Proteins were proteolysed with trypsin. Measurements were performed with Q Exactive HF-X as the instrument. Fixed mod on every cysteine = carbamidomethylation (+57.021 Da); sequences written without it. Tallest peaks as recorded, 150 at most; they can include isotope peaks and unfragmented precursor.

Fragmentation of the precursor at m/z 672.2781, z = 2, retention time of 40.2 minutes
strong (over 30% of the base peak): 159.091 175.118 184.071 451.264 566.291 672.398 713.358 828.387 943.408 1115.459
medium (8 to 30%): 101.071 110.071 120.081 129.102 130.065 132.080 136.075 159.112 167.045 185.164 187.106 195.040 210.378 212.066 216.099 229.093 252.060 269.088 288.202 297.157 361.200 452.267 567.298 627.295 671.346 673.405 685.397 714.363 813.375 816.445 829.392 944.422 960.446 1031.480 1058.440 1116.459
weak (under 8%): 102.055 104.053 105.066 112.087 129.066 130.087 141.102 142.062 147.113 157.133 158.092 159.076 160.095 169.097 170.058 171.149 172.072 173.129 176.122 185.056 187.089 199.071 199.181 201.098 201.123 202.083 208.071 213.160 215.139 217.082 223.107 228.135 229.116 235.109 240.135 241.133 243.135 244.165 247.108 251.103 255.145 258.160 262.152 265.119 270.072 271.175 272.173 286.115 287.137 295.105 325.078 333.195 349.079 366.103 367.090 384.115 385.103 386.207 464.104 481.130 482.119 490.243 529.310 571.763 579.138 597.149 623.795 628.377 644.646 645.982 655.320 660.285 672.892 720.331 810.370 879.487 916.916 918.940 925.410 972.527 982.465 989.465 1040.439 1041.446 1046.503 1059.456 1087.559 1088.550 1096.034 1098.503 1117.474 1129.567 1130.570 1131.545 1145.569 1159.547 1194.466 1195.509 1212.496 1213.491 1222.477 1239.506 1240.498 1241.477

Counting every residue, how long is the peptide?
Length: 11 residues.

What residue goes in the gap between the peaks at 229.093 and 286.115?
They sit 57.022 apart, and that matches glycine (G) (residue mass 57.021).

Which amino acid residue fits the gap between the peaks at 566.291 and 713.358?
The two peaks differ by 147.067; this matches phenylalanine (F), residue mass 147.068.

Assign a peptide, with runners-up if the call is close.
1. NNGDDDFDYLR - 99%

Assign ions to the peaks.
175.118 → y1
1115.459 → y9
451.264 → y3
713.358 → y5
943.408 → y7
566.291 → y4
828.387 → y6
212.066 → b2-NH3
229.093 → b2
1116.459 → y9+i
120.081 → imm. F
288.202 → y2
136.075 → imm. Y
1058.440 → y8
714.363 → y5+i
269.088 → b3-NH3
452.267 → y3+i
829.392 → y6+i
567.298 → y4+i
201.098 → a2
158.092 → y1-NH3
172.072 → int. NG
384.115 → b4-NH3
271.175 → y2-NH3
925.410 → y7-H2O
176.122 → y1+i
810.370 → y6-H2O
286.115 → b3
112.087 → imm. R-NH3

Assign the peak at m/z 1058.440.
That peak, m/z 1058.440, is y8: the last 8 residues (DDDFDYLR), charge 1+.

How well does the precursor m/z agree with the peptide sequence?
Theoretical m/z = 672.2786, thus error = -0.7 ppm.

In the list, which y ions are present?
y1, y2, y3, y4, y5, y6, y7, y8 and y9.

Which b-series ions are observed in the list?
b2 and b3.